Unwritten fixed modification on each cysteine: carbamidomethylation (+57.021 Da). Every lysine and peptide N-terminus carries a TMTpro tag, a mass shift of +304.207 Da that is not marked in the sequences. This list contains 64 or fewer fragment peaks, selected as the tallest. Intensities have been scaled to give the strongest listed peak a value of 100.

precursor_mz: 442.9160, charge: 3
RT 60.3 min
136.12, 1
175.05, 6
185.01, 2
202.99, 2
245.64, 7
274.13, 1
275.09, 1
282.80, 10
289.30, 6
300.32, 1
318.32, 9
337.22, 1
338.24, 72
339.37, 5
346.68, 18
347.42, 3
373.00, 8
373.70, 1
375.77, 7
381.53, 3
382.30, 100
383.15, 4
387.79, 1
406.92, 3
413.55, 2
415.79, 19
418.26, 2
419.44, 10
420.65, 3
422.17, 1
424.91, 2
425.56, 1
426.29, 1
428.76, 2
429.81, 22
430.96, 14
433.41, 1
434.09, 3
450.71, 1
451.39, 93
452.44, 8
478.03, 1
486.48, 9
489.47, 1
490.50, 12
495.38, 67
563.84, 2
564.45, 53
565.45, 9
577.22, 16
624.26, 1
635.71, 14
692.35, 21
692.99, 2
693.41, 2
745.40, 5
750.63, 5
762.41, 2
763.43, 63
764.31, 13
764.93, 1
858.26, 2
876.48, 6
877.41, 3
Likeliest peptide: GGASDALLYR
Certainty: secure, 99%
Modified residues: only the fixed ones | Chemical formula: C52[13C]7H96N14[15N]2O18 | Cleavages seen: 7 of 9 | From protein: Cytochrome c oxidase subunit 7A2, mitochondrial (Cox7a2, P48771) | Taxon: Mus musculus | Neutral mass: 1325.726 Da
What each peak is:
136.12, 1 "?"
175.05, 6 "y(1)"
185.01, 2 "?"
202.99, 2 "?"
245.64, 7 "?"
274.13, 1 "?"
275.09, 1 "?"
282.80, 10 "y(4)²⁺"
289.30, 6 "?"
300.32, 1 "?"
318.32, 9 "y(5)²⁺"
337.22, 1 "?"
338.24, 72 "y(2)"
339.37, 5 "?"
346.68, 18 "b(5)²⁺"
347.42, 3 "?"
373.00, 8 "?"
373.70, 1 "?"
375.77, 7 "y(6)²⁺"
381.53, 3 "?"
382.30, 100 "b(6)²⁺"
383.15, 4 "?"
387.79, 1 "?"
406.92, 3 "?"
413.55, 2 "?"
415.79, 19 "?"
418.26, 2 "?"
419.44, 10 "y(7)²⁺ or b(2)"
420.65, 3 "?"
422.17, 1 "?"
424.91, 2 "?"
425.56, 1 "?"
426.29, 1 "?"
428.76, 2 "?"
429.81, 22 "b(7)-H2O²⁺"
430.96, 14 "?"
433.41, 1 "?"
434.09, 3 "?"
450.71, 1 "?"
451.39, 93 "y(3)"
452.44, 8 "y(3)+i"
478.03, 1 "?"
486.48, 9 "b(8)-H2O²⁺"
489.47, 1 "?"
490.50, 12 "b(3)"
495.38, 67 "b(8)²⁺"
563.84, 2 "?"
564.45, 53 "y(4)"
565.45, 9 "y(4)+i"
577.22, 16 "b(9)²⁺ or b(4)"
624.26, 1 "?"
635.71, 14 "?"
692.35, 21 "b(5)"
692.99, 2 "?"
693.41, 2 "?"
745.40, 5 "b(6)-H2O"
750.63, 5 "y(6)"
762.41, 2 "?"
763.43, 63 "b(6)"
764.31, 13 "b(6)+i"
764.93, 1 "?"
858.26, 2 "?"
876.48, 6 "b(7)"
877.41, 3 "b(7)+i"

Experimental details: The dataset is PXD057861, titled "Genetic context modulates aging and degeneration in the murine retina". The analysed material came from Mus musculus. Conditions of this sample: material: retina; mixed conditions: nine mouse strains at 4, 12 and 18 months, both sexes, plus pooled carrier channel. The proteins underwent trypsin digestion. Setup: Orbitrap Eclipse, CID. Low-resolution MS/MS; allow 0.5 m/z on fragment masses.